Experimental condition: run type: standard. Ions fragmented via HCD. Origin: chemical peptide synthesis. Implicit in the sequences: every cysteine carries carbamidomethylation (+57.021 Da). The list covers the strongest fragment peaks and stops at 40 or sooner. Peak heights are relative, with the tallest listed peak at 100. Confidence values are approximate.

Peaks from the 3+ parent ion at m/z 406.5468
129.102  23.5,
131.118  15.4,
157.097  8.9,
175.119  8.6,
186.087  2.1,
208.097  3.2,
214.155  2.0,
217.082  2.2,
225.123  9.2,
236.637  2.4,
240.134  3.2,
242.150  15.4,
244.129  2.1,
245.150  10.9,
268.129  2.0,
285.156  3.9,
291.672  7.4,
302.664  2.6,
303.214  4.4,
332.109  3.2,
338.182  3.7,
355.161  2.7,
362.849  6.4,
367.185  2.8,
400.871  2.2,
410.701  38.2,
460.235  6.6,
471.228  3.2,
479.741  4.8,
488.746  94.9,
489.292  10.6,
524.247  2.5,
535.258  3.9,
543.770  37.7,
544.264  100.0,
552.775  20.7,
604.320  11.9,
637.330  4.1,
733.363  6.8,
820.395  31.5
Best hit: IQGVSEDWKR (99%)
Mods: none; Chemical formula: C53H84N16O17; Theoretical neutral mass: 1216.6200 Da; Observed mass: 1216.619 Da; Residues whose order the peaks leave open: none
Identified fragments:
- 129.102: int(GV-CO)
- 157.097: int(GV)
- 175.119: y1
- 186.087: int(QG)
- 214.155: a2
- 217.082: int(SE)
- 225.123: b2-NH3
- 236.637: y3-NH3(2+)
- 242.150: b2
- 244.129: int(GVS)
- 245.150: y3(2+)
- 285.156: int(QGV)
- 302.664: y4(2+)
- 303.214: y2
- 332.109: int(SED)
- 367.185: y5(2+)
- 400.871: prec-NH3(3+)
- 410.701: y6(2+)
- 460.235: y7(2+)
- 479.741: y8-H2O(2+)
- 488.746: y8(2+)
- 489.292: y3
- 543.770: y9-H2O(2+)
- 544.264: y9-NH3(2+)
- 552.775: y9(2+)
- 604.320: y4
- 733.363: y5
- 820.395: y6